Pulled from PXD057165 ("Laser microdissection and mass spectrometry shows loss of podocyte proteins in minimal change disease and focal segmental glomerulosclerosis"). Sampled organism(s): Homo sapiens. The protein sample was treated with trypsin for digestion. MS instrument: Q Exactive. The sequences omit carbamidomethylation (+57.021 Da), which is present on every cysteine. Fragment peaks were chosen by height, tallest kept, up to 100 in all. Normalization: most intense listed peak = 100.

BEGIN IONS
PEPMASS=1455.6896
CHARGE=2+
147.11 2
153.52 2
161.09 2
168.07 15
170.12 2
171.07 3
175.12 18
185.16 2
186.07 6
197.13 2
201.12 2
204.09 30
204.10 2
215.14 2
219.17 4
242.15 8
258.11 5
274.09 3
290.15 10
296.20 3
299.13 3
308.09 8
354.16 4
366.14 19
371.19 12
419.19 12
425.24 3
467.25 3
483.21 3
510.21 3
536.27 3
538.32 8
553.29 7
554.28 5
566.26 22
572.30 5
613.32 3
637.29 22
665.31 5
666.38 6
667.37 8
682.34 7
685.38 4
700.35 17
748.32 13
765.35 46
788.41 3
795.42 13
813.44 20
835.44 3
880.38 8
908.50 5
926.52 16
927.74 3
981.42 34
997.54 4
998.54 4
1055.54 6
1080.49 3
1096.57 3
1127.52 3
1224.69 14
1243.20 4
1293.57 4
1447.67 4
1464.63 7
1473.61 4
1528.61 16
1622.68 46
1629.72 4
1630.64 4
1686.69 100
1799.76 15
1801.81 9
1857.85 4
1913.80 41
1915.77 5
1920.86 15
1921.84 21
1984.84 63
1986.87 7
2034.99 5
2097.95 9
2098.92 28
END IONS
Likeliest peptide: LQELESLIANLGTGDEM[Oxidation]VTDQAFEDR
Match confidence: 99%
Elemental formula: C122H196N32O48S; Calculated mass: 2909.3600 Da; Mass error: +1.6 ppm; Intensity explained: 69%; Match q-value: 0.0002; Neutral mass: 2909.365 Da; Residues whose order the peaks leave open: L1-Q2, L4-E5, G12-T13, G14-M17
Peaks accounted for:
- 175.12: y1+
- 201.12: int SL
- 242.15: b2+
- 258.11: int QE
- 290.15: y2+
- 354.16: b3-NH3+
- 371.19: b3+
- 419.19: y3+
- 467.25: b4-NH3+
- 566.26: y4+
- 613.32: b5+
- 637.29: y5+
- 682.34: b6-H2O+
- 700.35: b6+
- 748.32: y6-NH3+
- 765.35: y6+
- 795.42: b7-H2O+
- 813.44: b7+
- 880.38: y7+
- 908.50: b8-H2O+
- 926.52: b8+
- 981.42: y8+
- 997.54: b9+
- 998.54: b9+ isotope
- 1080.49: y9+
- 1224.69: b11+
- 1464.63: y13-CH4SO+
- 1528.61: y13+
- 1622.68: y15-CH4SO+
- 1686.69: y15+
- 1799.76: y16+
- 1913.80: y17+
- 1920.86: y18-CH4SO+
- 1984.84: y18+
- 2097.95: y19+